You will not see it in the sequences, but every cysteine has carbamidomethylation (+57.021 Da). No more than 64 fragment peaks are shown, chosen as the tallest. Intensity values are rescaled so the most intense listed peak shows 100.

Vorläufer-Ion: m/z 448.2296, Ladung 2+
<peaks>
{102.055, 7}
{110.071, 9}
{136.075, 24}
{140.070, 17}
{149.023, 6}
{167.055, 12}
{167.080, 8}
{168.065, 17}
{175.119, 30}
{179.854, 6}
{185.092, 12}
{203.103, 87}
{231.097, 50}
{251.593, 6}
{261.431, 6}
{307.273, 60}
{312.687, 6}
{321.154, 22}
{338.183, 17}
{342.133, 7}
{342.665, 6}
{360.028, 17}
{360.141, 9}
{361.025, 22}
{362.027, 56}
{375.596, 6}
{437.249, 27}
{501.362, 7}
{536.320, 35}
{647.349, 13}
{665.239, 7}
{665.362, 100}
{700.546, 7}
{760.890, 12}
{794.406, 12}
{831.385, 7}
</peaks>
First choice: TEEVVYR
Conf.: near certain
PTMs: none
Elemental formula: C39H62N10O14
Monoisotopic mass: 894.4447 Da
Error: -0.1 ppm
Explained intensity: 59%
Cleavages seen: 6 of 6
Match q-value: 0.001
Precursor neutral mass: 894.445 Da
Peaks accounted for:
175.119,y1 +R
338.183,y2 +Y
437.249,y3 +V
536.320,y4 +V
665.362,y5 +E
794.406,y6 +E
231.097,b2 +TE
360.141,b3 +E
321.154,y2-NH3
647.349,y5-H2O
342.133,b3-H2O
203.103,a2
102.055,imm. E
136.075,imm. Y

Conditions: Organism: Ixodes ricinus. The sample: material: whole tick protein extract (pooled ticks). The protease here was trypsin. Spectra were acquired by HCD fragmentation; the instrument was Q Exactive HF.